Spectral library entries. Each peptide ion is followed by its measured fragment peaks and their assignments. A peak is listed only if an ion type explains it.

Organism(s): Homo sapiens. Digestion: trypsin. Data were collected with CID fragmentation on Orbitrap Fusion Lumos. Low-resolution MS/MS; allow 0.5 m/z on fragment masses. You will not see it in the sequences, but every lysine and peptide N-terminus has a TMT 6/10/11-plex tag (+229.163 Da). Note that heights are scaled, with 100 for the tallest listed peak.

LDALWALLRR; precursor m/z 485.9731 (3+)
[642.29 100] b4
[641.32 98] b9++
[499.86 67] y8++
[458.28 44] b2
[557.34 41] y4
[529.31 28] b3
[175.12 22] y1
[899.43 16] b6
[159.06 16] imm W
[643.27 15] b4 isotope
[540.29 15] y4-NH3
[427.24 14] y3-NH3
[628.43 14] y5
[480.09 13] parent-H2O+++
[450.13 12] b6++
[407.76 11] y6++
[444.27 10] y3
[828.41 10] b5
[314.71 9] y5++
[331.22 6] y2
[459.17 6] b2 isotope
[558.42 6] y4 isotope
[426.30 5] y3-H2O
Confidence in the match: 99%

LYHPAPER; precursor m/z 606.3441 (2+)
[569.37 100] y5
[643.39 92] b3
[869.43 80] y7
[811.55 73] b5
[506.32 60] b2
[1037.58 55] b7
[706.43 55] y6
[597.55 48] parent-H2O++
[343.28 32] b1
[615.47 32] a3
[384.28 27] y3-NH3
[315.25 22] a1
[401.25 17] y3
[783.51 16] a5
[478.38 12] a2
[552.30 10] y5-NH3
[175.13 10] y1
[1009.62 6] a7
[740.44 6] b4
[570.42 4] y5 isotope
[812.51 4] b5 isotope
[472.29 3] y4
[707.42 3] y6 isotope
Confidence in the match: 99%